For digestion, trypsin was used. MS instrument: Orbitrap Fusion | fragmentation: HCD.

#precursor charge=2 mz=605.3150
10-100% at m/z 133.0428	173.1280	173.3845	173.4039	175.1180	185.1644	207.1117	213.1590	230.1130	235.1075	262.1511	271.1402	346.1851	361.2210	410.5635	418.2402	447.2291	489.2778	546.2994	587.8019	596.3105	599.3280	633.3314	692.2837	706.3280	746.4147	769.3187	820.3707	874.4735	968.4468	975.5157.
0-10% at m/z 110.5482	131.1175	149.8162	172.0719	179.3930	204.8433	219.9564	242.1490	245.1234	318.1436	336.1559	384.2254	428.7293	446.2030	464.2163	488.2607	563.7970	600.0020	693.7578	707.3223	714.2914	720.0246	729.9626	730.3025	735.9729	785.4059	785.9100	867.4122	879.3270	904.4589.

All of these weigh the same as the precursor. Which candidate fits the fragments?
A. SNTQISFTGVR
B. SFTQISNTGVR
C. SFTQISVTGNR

C fits best.

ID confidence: near certain, 99%
Fragment matches: 175.1180 [y1]; 346.1851 [y3]; 447.2291 [y4]; 546.2994 [y5]; 633.3314 [y6]; 746.4147 [y7]; 874.4735 [y8]; 975.5157 [y9]; 488.2607 [y9²⁺]; 235.1075 [b2]; 336.1559 [b3]; 464.2163 [b4]; 428.7293 [y8-H2O²⁺]; 318.1436 [b3-H2O]; 446.2030 [b4-H2O]; 207.1117 [a2]; 596.3105 [p-H2O²⁺]; 172.0719 [int GN]; 230.1130 [int TQ]; 242.1490 [int QI]